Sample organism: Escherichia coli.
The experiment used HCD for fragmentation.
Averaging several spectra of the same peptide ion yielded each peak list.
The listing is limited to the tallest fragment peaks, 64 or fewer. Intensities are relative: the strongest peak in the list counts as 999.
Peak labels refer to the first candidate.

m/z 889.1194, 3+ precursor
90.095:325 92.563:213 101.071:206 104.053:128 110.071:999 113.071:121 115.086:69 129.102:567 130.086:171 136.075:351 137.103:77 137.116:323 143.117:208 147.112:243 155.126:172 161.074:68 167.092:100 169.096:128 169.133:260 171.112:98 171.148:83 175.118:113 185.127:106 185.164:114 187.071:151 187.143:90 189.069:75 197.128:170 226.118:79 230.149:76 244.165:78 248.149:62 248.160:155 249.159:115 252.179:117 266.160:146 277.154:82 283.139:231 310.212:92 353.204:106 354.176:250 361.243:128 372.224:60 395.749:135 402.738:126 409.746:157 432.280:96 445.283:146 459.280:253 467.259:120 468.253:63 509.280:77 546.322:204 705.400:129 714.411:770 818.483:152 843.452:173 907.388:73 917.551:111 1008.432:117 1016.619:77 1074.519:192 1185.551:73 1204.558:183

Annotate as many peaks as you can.
m/z 101.071: Imm-Q
m/z 104.053: Imm-M
m/z 110.071: Imm-H
m/z 129.102: y1-H2O
m/z 130.086: y1-NH3
m/z 147.112: y1
m/z 161.074: int GM-CO
m/z 169.096: int PA
m/z 169.133: int PV-CO
m/z 185.127: int AL
m/z 189.069: int GM
m/z 197.128: int PV
m/z 230.149: y2-H2O
m/z 248.149: b2-H2O
m/z 248.160: y2
m/z 266.160: b2
m/z 283.139: int PAN
m/z 310.212: int PVI
m/z 353.204: b6(2+)
m/z 354.176: int PANA
m/z 361.243: y3
m/z 372.224: int KDK
m/z 409.746: b7(2+)
m/z 432.280: y4
m/z 459.280: b8(2+)
m/z 467.259: int PANAL
m/z 509.280: b4
m/z 546.322: y5
m/z 705.400: b6
m/z 714.411: y7
m/z 818.483: b7
m/z 843.452: y8
m/z 917.551: b8
m/z 1016.619: b9
m/z 1074.519: y10
m/z 1185.551: y11-NH3

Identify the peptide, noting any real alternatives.
HKDKPVIVVDGSGMQCQEPANALTK, firm